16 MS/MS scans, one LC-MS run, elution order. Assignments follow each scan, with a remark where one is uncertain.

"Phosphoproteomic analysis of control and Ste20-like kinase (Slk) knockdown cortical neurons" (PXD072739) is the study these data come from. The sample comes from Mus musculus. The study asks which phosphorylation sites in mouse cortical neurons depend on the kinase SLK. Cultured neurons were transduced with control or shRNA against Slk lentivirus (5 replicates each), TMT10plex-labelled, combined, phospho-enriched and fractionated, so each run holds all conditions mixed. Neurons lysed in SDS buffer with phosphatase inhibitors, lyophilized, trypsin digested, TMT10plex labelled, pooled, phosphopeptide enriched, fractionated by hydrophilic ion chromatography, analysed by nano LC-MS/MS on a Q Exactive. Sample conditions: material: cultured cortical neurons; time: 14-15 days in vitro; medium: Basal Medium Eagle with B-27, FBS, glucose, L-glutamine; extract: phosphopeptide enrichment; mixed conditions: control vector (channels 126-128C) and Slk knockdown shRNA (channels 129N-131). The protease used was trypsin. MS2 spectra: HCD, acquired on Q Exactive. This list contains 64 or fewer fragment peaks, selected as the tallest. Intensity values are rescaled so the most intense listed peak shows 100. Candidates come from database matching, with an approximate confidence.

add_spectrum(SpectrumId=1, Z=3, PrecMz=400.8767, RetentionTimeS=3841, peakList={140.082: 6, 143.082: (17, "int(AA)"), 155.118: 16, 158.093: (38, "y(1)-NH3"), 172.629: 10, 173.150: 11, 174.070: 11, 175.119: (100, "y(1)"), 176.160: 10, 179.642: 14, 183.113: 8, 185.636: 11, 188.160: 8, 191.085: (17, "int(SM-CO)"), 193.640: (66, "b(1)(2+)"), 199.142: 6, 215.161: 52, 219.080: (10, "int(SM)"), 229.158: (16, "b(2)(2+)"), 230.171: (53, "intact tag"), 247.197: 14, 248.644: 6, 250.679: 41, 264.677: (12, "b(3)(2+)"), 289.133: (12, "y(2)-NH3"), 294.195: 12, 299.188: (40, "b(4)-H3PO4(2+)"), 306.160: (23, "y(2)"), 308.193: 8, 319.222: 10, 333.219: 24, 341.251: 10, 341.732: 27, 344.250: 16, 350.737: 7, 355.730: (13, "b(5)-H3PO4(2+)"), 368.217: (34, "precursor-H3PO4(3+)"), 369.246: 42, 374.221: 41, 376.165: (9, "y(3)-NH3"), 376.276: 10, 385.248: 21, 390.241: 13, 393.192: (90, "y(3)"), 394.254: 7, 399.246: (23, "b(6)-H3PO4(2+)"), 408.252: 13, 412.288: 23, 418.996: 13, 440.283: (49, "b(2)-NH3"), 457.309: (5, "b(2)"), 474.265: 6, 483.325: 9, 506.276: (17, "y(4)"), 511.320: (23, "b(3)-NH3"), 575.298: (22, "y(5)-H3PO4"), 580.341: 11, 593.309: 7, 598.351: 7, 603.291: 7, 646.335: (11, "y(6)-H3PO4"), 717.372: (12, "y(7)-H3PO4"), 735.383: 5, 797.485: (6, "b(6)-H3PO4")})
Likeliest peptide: (+229.16)-RAAS(+79.97)LSMR
Confidence: 99%

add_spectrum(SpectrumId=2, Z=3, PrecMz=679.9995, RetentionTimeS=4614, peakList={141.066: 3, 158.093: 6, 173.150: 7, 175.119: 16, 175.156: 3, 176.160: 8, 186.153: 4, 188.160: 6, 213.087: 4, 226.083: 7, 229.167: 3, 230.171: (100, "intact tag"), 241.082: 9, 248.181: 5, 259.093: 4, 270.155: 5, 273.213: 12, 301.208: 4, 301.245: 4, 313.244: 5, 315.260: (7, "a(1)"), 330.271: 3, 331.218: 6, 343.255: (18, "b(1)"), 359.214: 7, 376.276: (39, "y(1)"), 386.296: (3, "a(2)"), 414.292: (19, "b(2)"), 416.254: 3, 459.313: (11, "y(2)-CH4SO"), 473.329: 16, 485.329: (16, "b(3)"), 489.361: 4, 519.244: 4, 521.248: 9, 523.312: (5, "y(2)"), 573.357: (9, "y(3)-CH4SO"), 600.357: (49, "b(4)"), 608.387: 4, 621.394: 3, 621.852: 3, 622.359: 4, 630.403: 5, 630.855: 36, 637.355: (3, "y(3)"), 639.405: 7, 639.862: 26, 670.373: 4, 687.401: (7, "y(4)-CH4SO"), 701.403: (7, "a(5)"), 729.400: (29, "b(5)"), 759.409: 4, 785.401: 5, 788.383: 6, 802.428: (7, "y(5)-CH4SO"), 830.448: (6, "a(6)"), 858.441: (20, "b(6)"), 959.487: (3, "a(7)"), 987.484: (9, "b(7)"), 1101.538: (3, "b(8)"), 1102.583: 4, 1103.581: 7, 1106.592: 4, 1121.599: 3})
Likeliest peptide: (+229.16)-LAADEEENADNNM(+15.99)K(+229.16)
Confidence: 99%

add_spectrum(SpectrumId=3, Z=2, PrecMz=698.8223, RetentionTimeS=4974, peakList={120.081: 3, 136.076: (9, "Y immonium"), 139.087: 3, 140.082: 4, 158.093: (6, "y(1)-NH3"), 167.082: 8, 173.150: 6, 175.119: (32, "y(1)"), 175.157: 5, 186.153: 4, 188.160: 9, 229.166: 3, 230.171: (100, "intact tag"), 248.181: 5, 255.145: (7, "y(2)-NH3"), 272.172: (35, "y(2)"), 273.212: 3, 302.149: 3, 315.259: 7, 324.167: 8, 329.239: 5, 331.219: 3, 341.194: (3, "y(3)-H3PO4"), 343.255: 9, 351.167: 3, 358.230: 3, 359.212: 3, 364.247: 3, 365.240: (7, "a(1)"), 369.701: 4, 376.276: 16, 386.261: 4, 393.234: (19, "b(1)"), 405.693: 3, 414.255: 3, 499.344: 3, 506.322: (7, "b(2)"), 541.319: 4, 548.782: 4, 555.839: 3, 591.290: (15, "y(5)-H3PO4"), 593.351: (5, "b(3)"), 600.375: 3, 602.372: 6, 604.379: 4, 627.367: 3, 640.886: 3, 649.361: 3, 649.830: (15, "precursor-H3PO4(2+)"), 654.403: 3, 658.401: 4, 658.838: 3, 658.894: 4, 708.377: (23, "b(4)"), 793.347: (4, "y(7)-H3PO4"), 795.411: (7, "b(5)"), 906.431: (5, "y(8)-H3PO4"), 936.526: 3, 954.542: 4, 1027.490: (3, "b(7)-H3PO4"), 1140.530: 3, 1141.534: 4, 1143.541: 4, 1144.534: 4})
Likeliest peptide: (+229.16)-YLSDSYS(+79.97)PR
Confidence: 98%

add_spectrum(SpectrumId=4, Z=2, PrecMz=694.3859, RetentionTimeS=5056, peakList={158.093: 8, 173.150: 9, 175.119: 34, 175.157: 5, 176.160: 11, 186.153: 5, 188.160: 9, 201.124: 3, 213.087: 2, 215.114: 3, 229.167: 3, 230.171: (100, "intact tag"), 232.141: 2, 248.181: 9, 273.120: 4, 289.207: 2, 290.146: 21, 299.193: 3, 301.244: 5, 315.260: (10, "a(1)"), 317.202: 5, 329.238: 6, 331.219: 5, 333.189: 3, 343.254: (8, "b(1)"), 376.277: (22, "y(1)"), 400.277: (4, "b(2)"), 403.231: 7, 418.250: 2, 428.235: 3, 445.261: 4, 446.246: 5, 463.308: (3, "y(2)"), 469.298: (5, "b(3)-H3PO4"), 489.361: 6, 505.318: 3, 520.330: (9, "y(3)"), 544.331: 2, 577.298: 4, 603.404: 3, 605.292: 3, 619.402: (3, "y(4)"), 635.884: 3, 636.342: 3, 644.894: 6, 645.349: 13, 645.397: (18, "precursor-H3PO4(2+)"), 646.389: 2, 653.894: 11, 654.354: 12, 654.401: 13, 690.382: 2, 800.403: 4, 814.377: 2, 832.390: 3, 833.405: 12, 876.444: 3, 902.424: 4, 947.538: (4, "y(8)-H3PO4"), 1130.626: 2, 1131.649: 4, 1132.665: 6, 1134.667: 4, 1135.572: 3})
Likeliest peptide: (+229.16)-LGS(+79.97)TTVGSK(+229.16)
Confidence: 80%
Also possible: (+229.16)-LGSTT(+79.97)VGSK(+229.16) (10%); (+229.16)-LGST(+79.97)TVGSK(+229.16) (5%)
The peaks do not settle the modification site.

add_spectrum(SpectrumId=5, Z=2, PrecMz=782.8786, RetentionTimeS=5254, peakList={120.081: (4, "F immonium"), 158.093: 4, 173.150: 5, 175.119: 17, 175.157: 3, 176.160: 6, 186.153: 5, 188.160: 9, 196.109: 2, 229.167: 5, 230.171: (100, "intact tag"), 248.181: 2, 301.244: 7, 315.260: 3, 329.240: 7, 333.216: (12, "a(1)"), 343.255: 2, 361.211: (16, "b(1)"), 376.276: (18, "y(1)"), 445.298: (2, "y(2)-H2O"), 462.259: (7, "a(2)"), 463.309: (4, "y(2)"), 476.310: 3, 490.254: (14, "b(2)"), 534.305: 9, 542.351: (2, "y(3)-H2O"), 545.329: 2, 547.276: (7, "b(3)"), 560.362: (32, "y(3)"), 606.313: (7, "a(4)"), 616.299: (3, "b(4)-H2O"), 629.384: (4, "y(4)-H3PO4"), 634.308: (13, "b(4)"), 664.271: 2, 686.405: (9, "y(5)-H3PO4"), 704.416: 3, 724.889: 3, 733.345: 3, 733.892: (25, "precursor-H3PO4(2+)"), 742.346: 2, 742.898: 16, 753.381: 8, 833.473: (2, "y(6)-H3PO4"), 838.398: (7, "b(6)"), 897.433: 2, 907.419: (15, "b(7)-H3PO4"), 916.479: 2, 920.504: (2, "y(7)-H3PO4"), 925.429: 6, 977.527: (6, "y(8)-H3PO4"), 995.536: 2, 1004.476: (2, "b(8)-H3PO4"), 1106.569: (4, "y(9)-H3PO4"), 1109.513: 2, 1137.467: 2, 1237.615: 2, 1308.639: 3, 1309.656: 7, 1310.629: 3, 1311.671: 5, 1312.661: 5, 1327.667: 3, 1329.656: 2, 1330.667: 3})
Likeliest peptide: (+229.16)-MEGSFGS(+79.97)PSK(+229.16)
Confidence: 99%

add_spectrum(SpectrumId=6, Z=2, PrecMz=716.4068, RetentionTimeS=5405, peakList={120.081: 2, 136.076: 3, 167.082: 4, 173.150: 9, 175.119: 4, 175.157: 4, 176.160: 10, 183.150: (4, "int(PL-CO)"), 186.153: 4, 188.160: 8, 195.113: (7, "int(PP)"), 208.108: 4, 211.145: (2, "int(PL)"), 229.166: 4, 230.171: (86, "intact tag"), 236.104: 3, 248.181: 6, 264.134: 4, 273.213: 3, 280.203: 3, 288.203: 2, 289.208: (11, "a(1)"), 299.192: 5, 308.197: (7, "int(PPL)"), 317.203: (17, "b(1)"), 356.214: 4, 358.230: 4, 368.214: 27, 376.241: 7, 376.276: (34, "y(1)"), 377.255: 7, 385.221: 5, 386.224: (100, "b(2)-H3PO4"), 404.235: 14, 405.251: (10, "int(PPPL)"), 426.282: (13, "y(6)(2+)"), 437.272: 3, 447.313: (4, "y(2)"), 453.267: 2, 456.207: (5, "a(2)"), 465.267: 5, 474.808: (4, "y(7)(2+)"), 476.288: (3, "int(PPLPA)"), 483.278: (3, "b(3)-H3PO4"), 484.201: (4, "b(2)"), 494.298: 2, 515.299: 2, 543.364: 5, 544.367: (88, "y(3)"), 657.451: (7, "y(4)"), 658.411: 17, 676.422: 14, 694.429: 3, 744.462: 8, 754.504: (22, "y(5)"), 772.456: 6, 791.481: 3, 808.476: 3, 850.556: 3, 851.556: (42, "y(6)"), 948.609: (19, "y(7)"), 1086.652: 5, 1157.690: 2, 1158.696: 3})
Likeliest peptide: (+229.16)-SS(+79.97)PPPLPAK(+229.16)
Confidence: 98%

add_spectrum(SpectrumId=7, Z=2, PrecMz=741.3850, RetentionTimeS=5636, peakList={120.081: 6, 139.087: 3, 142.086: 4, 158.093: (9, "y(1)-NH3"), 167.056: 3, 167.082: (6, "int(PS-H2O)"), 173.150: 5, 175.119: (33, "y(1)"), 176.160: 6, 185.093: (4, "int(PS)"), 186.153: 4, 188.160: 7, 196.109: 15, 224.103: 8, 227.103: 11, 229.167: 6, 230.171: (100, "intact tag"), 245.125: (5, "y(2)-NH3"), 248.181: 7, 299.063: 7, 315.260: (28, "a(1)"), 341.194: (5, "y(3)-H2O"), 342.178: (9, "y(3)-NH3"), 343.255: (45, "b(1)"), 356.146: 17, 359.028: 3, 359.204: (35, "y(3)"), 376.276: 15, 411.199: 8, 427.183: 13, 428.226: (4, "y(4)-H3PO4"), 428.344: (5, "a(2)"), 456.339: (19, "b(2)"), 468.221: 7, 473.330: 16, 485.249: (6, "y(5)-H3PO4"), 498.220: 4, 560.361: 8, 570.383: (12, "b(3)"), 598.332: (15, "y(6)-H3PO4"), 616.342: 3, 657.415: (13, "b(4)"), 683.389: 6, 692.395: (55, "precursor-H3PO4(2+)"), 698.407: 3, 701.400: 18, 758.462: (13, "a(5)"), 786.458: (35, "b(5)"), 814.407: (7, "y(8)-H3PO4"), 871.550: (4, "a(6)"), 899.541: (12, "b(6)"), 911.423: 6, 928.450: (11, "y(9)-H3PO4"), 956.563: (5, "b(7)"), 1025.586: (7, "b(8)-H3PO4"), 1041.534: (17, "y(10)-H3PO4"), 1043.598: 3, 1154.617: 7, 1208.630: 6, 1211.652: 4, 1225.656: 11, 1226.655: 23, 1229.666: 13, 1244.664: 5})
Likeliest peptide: (+229.16)-LINSELGS(+79.97)PSR
Confidence: 99%

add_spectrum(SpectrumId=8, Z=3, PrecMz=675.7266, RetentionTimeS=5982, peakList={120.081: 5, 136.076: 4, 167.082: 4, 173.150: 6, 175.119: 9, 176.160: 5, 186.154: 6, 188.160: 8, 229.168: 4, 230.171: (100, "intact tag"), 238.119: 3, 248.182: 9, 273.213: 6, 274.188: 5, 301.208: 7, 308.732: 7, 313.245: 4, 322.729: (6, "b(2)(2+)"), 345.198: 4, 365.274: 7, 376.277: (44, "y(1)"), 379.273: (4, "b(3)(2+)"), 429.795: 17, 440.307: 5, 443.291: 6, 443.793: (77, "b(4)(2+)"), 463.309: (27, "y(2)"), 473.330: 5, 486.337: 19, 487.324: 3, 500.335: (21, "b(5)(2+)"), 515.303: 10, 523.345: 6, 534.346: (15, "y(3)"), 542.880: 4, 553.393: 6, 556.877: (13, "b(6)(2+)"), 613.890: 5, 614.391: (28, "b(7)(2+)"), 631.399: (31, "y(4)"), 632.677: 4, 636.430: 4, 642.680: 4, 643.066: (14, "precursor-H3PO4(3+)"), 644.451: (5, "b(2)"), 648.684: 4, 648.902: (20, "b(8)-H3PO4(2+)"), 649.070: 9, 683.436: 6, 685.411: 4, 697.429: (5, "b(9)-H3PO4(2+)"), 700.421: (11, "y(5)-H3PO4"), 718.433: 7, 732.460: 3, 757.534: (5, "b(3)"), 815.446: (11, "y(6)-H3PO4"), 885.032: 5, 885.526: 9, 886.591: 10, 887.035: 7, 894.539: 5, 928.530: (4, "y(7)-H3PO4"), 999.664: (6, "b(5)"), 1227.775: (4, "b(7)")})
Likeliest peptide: (+229.16)-GK(+229.16)IEILDS(+79.97)PASK(+229.16)
Confidence: 99%

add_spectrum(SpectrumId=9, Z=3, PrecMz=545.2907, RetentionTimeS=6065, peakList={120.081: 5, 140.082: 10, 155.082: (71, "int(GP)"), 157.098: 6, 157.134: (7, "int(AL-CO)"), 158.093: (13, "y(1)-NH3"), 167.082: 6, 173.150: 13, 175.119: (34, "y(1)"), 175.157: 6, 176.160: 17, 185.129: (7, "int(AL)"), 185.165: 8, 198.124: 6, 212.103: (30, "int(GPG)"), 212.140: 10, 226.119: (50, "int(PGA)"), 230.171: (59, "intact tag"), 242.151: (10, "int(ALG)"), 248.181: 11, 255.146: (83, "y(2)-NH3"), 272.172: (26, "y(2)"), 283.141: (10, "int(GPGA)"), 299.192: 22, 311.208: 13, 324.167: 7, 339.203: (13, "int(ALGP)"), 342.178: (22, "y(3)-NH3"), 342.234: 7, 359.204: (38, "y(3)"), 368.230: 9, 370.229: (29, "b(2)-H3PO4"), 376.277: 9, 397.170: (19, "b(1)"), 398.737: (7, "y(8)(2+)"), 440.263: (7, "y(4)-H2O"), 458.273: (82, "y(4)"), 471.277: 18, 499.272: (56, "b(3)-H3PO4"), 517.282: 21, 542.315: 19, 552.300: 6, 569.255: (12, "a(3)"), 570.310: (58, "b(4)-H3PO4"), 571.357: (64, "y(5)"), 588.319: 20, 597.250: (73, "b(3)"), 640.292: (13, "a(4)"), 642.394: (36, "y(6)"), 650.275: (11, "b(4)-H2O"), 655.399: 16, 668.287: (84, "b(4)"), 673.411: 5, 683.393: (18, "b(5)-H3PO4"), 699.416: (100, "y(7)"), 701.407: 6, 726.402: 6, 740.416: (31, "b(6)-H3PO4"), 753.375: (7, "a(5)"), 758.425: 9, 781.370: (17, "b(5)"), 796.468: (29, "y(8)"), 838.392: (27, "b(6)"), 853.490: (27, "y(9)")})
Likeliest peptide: (+229.16)-S(+79.97)AEALGPGALVSPR
Confidence: 99%

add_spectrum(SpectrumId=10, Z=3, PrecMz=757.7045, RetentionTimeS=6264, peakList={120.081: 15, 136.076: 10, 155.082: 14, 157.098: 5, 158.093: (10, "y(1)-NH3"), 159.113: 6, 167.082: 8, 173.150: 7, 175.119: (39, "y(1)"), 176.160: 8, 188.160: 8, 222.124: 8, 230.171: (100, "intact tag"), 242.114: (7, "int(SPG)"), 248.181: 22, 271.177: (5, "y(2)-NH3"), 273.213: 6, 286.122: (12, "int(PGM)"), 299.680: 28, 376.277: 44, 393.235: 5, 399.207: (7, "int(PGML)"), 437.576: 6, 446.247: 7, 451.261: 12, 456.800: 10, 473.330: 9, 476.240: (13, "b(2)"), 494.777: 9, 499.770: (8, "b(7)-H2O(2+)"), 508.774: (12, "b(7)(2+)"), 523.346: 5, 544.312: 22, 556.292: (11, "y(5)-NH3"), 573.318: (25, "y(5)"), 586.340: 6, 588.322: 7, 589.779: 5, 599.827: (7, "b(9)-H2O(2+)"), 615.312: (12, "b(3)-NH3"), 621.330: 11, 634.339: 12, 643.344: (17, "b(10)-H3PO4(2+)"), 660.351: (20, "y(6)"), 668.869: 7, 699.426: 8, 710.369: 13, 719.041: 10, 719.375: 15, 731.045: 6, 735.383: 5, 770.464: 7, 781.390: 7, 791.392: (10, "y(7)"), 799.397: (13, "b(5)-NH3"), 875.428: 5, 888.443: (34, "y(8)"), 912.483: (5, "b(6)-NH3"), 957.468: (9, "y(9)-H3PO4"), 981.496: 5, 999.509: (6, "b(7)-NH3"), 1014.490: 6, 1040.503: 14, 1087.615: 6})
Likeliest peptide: (+229.16)-MDRPSISVTS(+79.97)PMSPGMLR
Confidence: 65%
Also possible: (+229.16)-MDRPSISVT(+79.97)SPMSPGMLR (15%); (+229.16)-MDRPSIS(+79.97)VTSPMSPGMLR (10%)
The peaks do not settle the modification site.

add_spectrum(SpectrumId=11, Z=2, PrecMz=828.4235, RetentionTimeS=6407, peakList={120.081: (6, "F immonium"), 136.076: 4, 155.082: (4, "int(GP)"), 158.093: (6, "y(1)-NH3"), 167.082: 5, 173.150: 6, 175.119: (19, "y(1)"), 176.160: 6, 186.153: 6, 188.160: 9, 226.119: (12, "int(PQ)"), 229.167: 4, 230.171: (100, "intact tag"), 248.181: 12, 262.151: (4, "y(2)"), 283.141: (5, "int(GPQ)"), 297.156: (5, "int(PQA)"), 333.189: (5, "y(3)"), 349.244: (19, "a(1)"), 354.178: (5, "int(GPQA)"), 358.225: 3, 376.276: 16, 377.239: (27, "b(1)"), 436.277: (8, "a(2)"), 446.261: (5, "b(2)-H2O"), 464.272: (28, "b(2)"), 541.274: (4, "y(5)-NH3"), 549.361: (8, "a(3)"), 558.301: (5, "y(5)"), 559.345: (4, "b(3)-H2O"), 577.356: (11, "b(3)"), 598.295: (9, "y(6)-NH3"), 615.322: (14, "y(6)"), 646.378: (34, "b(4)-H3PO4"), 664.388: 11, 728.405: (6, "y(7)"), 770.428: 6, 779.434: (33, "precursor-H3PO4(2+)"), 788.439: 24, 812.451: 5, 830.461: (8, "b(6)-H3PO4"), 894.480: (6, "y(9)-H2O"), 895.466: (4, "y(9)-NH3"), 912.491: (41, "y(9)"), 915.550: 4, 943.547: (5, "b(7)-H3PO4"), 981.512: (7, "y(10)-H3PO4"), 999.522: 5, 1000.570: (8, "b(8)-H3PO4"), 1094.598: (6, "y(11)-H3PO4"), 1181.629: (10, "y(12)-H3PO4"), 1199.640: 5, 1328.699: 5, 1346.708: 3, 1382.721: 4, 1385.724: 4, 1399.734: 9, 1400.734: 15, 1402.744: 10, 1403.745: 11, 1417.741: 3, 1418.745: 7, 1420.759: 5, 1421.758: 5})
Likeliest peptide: (+229.16)-FSLS(+79.97)PSLGPQASR
Confidence: 98%

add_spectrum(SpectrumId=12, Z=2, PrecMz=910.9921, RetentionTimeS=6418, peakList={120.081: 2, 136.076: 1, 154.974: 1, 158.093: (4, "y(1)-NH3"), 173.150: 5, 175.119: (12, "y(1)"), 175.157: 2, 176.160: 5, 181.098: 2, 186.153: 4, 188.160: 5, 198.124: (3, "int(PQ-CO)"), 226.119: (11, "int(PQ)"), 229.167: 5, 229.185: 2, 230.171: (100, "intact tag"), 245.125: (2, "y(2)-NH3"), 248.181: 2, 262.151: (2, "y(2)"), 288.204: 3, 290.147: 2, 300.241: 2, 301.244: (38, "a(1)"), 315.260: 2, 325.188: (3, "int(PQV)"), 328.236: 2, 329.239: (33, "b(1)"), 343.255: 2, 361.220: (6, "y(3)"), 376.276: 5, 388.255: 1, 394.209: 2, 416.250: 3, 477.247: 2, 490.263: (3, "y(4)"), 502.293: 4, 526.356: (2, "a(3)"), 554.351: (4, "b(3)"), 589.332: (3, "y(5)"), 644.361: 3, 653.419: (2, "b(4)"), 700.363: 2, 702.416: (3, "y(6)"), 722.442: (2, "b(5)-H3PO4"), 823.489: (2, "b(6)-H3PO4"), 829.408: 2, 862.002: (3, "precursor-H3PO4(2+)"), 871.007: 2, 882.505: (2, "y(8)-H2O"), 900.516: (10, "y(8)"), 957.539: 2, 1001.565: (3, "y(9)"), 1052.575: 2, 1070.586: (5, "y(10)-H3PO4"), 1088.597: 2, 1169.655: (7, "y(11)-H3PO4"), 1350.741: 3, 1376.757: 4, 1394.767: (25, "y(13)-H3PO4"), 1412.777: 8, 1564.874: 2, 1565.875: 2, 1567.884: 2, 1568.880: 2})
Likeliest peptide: (+229.16)-VPQVS(+79.97)TPTLVEVSR
Confidence: 95%
Also possible: (+229.16)-VPQVST(+79.97)PTLVEVSR (5%)
The peaks do not settle the modification site.

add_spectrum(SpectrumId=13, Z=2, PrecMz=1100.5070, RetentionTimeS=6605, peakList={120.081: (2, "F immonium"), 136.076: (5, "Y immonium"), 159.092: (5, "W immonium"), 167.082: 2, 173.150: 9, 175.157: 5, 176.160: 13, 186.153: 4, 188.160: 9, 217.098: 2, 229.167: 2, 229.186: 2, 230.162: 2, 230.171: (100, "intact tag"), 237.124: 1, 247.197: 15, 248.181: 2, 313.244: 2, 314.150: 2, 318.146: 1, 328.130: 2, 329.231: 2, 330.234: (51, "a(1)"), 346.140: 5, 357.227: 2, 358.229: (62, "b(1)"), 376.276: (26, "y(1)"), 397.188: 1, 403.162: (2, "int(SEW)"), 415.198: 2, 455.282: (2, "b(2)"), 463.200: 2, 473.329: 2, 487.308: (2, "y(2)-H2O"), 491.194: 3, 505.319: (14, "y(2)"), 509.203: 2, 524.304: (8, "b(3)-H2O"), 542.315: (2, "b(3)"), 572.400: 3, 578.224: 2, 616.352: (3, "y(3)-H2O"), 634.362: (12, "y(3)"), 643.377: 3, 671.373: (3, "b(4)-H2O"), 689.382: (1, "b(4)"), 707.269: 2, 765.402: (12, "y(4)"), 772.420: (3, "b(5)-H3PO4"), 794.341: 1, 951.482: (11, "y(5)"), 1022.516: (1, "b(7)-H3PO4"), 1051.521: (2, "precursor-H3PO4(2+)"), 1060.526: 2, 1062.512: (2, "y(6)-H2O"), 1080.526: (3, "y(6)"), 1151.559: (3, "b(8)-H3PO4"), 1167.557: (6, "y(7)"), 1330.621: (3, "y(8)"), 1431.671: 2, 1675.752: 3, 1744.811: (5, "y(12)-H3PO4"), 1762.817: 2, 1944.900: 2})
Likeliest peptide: (+229.16)-QPSFT(+79.97)YSEWMEEK(+229.16)
Confidence: 90%
Also possible: (+229.16)-QPS(+79.97)FTYSEWMEEK(+229.16) (10%)
The peaks do not settle the modification site.

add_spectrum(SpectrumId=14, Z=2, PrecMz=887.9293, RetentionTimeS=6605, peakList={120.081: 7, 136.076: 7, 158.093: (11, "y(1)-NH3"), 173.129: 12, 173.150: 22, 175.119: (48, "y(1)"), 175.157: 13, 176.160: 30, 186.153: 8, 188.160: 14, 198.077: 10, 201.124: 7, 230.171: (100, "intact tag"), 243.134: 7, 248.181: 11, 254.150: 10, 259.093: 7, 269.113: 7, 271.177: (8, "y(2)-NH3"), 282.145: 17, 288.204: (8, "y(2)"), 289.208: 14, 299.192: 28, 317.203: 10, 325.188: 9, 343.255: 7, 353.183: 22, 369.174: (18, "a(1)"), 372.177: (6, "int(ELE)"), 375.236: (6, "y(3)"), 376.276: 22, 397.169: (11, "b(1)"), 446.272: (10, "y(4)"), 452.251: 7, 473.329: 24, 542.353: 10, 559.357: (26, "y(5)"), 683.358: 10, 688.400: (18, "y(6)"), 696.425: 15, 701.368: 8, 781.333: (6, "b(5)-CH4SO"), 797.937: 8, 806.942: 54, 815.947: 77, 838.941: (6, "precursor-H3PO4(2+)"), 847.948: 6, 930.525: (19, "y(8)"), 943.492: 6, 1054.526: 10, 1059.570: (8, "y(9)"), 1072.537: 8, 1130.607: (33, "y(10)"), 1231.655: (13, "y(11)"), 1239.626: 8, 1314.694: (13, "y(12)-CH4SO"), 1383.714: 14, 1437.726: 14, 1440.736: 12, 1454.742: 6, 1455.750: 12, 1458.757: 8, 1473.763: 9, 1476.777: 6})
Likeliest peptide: (+229.16)-S(+79.97)M(+15.99)TAELEELASIR
Confidence: 98%

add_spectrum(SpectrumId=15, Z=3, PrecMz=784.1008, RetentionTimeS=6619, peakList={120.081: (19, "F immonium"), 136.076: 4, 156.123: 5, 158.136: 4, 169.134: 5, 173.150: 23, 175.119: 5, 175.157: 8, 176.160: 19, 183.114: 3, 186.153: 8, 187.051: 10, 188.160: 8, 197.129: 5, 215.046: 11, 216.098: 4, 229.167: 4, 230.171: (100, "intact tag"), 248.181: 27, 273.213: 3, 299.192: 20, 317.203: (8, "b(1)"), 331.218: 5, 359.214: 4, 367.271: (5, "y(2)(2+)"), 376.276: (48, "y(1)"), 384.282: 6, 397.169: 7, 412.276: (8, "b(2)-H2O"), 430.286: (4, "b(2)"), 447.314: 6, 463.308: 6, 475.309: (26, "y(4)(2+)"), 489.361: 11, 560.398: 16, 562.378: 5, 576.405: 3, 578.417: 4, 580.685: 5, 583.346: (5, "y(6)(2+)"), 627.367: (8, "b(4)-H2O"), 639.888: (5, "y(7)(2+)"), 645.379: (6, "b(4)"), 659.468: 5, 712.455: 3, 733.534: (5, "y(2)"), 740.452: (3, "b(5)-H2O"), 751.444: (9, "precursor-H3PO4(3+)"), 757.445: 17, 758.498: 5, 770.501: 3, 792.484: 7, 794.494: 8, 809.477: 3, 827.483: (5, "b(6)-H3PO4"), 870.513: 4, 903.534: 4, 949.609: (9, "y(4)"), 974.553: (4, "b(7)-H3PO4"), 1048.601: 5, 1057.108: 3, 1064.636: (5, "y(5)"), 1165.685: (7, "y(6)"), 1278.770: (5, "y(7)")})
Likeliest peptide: (+229.16)-SLTNLS(+79.97)FLTDSEK(+229.16)K(+229.16)
Confidence: 55%
Also possible: (+229.16)-SLT(+79.97)NLSFLTDSEK(+229.16)K(+229.16) (35%); (+229.16)-S(+79.97)LTNLSFLTDSEK(+229.16)K(+229.16) (10%)
The peaks do not settle the modification site.

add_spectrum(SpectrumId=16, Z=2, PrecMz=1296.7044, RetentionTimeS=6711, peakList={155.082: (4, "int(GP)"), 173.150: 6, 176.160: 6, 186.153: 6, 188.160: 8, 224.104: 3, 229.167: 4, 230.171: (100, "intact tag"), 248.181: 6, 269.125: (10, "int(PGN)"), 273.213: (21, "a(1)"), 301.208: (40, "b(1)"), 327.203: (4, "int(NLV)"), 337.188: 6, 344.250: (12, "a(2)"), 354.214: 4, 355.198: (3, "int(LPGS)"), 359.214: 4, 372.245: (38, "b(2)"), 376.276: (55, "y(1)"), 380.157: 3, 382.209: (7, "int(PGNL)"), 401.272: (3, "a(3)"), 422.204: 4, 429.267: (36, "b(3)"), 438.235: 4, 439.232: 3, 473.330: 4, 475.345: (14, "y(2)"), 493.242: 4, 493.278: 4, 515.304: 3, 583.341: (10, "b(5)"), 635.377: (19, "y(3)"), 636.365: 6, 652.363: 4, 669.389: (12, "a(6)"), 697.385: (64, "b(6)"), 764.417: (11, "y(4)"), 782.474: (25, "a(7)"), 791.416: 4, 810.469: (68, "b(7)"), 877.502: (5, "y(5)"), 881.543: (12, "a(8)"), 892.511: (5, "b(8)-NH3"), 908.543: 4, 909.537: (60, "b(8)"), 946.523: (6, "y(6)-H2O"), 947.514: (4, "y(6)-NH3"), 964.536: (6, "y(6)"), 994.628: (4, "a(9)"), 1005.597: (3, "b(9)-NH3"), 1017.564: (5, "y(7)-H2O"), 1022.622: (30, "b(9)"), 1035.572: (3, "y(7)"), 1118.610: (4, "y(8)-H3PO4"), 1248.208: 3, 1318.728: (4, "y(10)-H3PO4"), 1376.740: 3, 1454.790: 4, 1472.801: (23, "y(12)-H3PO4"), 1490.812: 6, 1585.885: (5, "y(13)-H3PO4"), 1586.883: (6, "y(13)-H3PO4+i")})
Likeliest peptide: (+229.16)-AAGPGNLVLPGSLT(+79.97)ASLEC(+57.02)VK(+229.16)
Confidence: 80%
Also possible: (+229.16)-AAGPGNLVLPGS(+79.97)LTASLEC(+57.02)VK(+229.16) (15%)
The peaks do not settle the modification site.